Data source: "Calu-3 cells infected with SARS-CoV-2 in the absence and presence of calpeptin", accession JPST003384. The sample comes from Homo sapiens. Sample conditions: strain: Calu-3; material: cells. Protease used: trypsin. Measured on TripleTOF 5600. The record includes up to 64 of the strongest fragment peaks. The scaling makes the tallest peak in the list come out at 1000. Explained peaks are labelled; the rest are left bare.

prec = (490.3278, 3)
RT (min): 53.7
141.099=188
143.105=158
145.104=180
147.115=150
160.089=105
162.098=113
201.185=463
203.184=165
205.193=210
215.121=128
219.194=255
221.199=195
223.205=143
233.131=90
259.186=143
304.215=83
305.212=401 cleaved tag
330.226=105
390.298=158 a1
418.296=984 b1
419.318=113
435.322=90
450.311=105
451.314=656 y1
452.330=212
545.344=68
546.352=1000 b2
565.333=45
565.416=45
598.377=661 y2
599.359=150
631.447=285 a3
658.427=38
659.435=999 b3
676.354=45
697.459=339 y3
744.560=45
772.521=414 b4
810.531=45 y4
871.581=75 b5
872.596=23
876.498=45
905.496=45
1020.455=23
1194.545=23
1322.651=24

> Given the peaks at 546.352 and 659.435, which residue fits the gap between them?
Peak-to-peak difference 113.083; matches leucine or isoleucine (L/I), residue mass 113.084.

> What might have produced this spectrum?
1. [iTRAQ8plex]-IQLLVFK[iTRAQ8plex]: 99%

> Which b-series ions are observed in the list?
b1, b2, b3, b4 and b5.

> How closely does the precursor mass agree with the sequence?
Against the calculated m/z of 490.3286, the error is -1.5 ppm.